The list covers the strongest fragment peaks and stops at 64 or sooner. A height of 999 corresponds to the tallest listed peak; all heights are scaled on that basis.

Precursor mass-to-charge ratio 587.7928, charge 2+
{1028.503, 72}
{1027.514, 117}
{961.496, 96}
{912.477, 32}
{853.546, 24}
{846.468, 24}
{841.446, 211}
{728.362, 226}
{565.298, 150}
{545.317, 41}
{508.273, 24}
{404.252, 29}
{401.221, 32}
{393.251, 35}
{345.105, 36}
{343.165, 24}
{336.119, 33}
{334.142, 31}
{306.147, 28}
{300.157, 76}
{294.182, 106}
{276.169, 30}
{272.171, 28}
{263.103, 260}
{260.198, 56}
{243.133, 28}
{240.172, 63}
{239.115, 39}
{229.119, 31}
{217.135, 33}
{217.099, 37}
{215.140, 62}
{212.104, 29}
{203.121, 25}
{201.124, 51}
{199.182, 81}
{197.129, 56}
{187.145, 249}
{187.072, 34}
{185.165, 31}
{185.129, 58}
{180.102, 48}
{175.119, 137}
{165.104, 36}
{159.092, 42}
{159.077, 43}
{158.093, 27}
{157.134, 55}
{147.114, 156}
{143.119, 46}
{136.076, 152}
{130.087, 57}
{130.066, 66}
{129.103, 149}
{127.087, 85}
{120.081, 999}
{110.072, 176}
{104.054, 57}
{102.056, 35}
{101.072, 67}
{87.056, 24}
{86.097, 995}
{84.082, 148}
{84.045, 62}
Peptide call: FN[Deamidated]AIYGDVFK [50%]; or FN[Deamidated]ALYGDVFK [50%]
The sequence fits with Ile and with Leu.
Precursor neutral mass: 1173.571 Da
Ions assigned, taking the likeliest candidate:
147.114 → y1 +K
294.182 → y2 +F
393.251 → y3 +V
508.273 → y4 +D
565.298 → y5 +G
728.362 → y6 +Y
841.446 → y7 +I
912.477 → y8 +A
1027.514 → y9 +N[Deamidated]
263.103 → b2 +FN[Deamidated]
334.142 → b3 +A
129.103 → y1-H2O
130.087 → y1-NH3
306.147 → a3
157.134 → internal AI-CO
159.077 → internal N[Deamidated]A-CO
185.129 → internal AI
187.072 → internal N[Deamidated]A
300.157 → internal N[Deamidated]AI
336.119 → internal YGD
84.082 → imm(K-NH3)
86.097 → imm(L/I)
120.081 → imm(F)
136.076 → imm(Y)

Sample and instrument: Sample species: Enterobacter cloacae. Experimental condition: strain: ATCC 23355; material: cell lysate; extract: streptavidin enrichment of click-labelled proteins. Protease for the digest: trypsin. MS/MS acquired on Q Exactive Plus. Charge deconvolution was applied to those fragments whose charge was readable.